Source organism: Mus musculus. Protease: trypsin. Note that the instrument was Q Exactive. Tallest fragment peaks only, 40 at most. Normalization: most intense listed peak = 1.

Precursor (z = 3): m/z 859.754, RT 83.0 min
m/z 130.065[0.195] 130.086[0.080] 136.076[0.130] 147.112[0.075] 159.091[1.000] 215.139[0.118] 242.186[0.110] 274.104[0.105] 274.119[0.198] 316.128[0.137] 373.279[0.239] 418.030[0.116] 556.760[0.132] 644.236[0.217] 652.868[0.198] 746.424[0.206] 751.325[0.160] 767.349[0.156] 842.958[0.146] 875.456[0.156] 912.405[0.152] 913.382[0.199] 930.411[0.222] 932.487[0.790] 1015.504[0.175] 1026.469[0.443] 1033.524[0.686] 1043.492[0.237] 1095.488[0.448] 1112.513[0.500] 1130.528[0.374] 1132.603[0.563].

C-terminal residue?
K (lysine).

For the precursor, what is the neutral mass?
It is 2576.240 Da, since (m/z − 1.00728) × 3 gives that value.

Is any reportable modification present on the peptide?
Yes, carbamidomethylation on C17.

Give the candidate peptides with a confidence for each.
- QGPHFAEYLSWEVTGEC[Carbamidomethyl]NVLLK: firm

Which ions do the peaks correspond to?
147.112 -> y1; 373.279 -> y3; 746.424 -> y6; 875.456 -> y7; 932.487 -> y8; 1033.524 -> y9; 1132.603 -> y10; 767.349 -> b7; 930.411 -> b8; 1043.492 -> b9; 1130.528 -> b10; 130.086 -> y1-NH3; 242.186 -> y2-H2O; 912.405 -> b8-H2O; 913.382 -> b8-NH3; 1026.469 -> b9-NH3; 1112.513 -> b10-H2O; 556.760 -> b10-H2O^2; 1015.504 -> a9; 274.119 -> int SW; 316.128 -> int WE; 136.076 -> Imm-Y; 159.091 -> Imm-W

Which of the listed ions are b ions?
b7, b8, b9 and b10.

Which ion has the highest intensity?
The peak at m/z 159.091 belongs to Imm-W, i.e. the immonium ion of tryptophan.